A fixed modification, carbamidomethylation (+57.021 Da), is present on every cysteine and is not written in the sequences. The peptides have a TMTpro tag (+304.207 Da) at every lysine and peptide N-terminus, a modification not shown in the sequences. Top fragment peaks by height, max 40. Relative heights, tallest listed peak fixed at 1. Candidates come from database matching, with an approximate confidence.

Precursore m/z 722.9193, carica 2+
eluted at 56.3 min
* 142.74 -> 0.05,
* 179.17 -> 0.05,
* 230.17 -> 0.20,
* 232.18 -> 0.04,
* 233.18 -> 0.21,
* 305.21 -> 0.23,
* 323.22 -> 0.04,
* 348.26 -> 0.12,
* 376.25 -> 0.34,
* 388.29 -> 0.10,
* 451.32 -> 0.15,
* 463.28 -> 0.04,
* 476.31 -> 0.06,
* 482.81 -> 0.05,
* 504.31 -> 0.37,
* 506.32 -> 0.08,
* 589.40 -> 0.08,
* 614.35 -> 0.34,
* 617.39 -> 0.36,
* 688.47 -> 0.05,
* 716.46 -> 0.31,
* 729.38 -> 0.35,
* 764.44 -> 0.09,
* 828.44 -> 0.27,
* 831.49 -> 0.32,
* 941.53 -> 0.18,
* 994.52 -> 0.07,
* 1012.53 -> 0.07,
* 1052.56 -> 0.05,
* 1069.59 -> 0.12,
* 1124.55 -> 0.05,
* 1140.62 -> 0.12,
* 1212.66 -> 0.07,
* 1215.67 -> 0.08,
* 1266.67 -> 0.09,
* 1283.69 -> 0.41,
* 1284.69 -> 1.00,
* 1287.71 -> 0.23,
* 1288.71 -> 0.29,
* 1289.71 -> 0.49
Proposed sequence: AQLVDM[Dioxidation]K (good, 90%)
Modifications: dioxidation on M6
Elemental formula: C50[13C]14H111N11[15N]4O19S
Error: -0.8 ppm
Cleavages seen: 6 of 6
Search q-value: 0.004
Organism: Homo sapiens
Order not fixed by the main ion series: none
Fragment annotation: 451.32 -> y1 | 614.35 -> y2 | 729.38 -> y3 | 828.44 -> y4 | 941.53 -> y5 | 1069.59 -> y6 | 376.25 -> b1 | 504.31 -> b2 | 617.39 -> b3 | 716.46 -> b4 | 831.49 -> b5 | 994.52 -> b6 | 1052.56 -> y6-NH3 | 348.26 -> a1 | 476.31 -> a2 | 589.40 -> a3 | 688.47 -> a4 | 305.21 -> cleaved tag

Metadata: Sample source (organism): Homo sapiens. Digestion: trypsin. Tandem mass spectra were obtained on Orbitrap Exploris 480 by means of HCD fragmentation.